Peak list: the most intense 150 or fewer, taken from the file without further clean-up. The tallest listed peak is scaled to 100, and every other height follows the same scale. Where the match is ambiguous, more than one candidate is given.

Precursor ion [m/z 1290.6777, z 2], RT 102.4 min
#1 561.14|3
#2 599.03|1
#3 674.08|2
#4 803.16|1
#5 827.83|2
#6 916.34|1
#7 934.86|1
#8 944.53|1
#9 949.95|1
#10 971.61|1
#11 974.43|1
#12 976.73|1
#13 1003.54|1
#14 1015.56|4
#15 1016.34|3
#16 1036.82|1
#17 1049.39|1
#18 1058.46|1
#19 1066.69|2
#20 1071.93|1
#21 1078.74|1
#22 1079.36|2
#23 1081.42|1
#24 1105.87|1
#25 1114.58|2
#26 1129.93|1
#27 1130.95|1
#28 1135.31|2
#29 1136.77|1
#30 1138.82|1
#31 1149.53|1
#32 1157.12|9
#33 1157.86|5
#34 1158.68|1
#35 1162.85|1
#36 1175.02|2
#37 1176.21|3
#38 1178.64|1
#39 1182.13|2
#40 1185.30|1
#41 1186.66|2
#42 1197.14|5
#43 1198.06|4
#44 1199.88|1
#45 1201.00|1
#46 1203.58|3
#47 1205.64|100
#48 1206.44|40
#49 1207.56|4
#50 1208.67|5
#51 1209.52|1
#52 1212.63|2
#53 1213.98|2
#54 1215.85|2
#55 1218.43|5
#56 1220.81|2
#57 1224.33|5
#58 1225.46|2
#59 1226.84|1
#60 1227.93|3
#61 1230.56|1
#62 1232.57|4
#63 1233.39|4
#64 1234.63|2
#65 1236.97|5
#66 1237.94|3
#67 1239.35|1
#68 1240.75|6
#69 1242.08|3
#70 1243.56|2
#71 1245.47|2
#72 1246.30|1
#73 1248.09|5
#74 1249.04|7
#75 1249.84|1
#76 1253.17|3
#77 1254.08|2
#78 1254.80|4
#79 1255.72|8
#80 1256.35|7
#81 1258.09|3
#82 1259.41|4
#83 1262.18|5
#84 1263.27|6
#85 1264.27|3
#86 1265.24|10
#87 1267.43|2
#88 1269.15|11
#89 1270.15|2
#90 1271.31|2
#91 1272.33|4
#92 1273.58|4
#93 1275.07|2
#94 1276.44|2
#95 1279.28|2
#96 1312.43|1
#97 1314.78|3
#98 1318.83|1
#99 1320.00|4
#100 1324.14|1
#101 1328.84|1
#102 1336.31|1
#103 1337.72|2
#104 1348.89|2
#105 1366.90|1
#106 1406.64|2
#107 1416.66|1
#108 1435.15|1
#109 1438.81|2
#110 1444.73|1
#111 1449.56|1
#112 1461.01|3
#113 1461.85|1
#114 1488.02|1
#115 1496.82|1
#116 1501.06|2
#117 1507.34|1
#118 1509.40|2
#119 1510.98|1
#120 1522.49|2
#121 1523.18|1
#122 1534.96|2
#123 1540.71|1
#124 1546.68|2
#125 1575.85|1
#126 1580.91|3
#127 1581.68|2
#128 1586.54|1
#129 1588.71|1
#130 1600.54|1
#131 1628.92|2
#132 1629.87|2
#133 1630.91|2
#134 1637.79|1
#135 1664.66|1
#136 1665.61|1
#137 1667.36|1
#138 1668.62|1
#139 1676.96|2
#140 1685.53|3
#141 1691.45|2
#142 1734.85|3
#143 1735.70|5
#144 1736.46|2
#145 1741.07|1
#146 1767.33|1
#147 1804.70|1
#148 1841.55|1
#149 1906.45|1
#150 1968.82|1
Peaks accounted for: y5 at 561.14; y17++ at 1015.56; y19++ at 1157.12; y20++ at 1205.64; y21++ at 1262.18; b10-NH3 at 1114.58
Suggested sequence: GLPPWPQLNQLEQYLEIGLESR
Posterior probability: 95%
PTMs: none
Calculated monoisotopic mass: 2579.3384 Da
Precursor mass error: +1.0 ppm
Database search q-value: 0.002
Measured neutral mass: 2579.341 Da
Order not shown by the fragments: P4-W5, P6-I17, G18-R22

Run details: The sample: material: liver. The protein sample was treated with trypsin for digestion. Acquired with CID fragmentation. MS2 resolution: low (0.5 m/z tolerance).